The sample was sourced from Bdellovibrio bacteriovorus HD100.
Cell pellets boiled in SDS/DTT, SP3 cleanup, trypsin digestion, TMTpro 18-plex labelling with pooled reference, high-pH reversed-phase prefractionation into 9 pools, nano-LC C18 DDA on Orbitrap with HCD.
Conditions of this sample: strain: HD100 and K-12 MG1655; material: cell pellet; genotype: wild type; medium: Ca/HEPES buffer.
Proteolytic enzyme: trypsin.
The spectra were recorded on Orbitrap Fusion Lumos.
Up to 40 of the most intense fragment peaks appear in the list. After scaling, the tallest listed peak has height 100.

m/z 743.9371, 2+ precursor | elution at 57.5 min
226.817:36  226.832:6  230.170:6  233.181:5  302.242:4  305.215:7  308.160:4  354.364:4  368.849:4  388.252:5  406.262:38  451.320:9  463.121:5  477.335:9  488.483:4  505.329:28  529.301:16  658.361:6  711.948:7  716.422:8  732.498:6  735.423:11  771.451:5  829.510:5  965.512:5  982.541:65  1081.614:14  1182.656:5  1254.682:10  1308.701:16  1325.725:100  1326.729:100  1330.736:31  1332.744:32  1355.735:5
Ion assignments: y7 = 658.36; y8 = 771.45; y10 = 982.54; y11 = 1081.61; b1 = 406.26; b2 = 505.33; b4 = 716.42; b5 = 829.51; y10-NH3 = 965.51; a2 = 477.34; precursor-NH3++ = 735.42; cleaved tag = 305.22
Suggested sequence: (+304.21)-TVPNLGNGALAR
Conf.: 0.90
Elemental formula: C58[13C]7H112N18[15N]2O19
Calculated mass: 1485.8588 Da
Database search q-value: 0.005
Protein: HTH cro/C1-type domain-containing protein (Bd1749, Q6MM90)
Protein's organism: Bdellovibrio bacteriovorus